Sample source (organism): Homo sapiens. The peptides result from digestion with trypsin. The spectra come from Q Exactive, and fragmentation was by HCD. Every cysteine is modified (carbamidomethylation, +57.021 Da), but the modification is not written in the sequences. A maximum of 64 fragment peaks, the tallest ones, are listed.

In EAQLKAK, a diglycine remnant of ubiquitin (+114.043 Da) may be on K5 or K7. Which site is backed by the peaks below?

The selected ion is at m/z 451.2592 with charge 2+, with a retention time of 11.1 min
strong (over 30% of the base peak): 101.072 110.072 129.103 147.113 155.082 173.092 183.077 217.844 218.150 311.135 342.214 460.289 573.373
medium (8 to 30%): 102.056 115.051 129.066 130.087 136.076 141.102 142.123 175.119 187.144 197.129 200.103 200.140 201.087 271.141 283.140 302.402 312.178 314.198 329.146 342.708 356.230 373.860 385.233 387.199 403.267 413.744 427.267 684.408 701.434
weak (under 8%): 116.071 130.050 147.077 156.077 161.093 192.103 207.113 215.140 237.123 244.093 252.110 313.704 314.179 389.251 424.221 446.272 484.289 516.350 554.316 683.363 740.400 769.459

The observation of y1 at 147.113 and y2 at 218.150 is consistent with K5 and inconsistent with K7. The modification is on K5: EAQLK[GG]AK.

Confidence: 99%
Peak labels: 101.07 is Imm-Q, 102.06 is a1, 129.10 is y1-H2O, 130.09 is y1-NH3, 147.11 is y1, 173.09 is a2, 183.08 is b2-H2O, 200.10 is int AQ, 200.14 is y2-H2O, 201.09 is b2, 218.15 is y2, 311.14 is b3-H2O, 329.15 is b3, 342.71 is y5-NH3^2, 356.23 is int LK[GG], 424.22 is b4-H2O, 427.27 is int LK[GG]A, 460.29 is y3, 484.29 is int QLK[GG], 573.37 is y4, 684.41 is y5-NH3, 701.43 is y5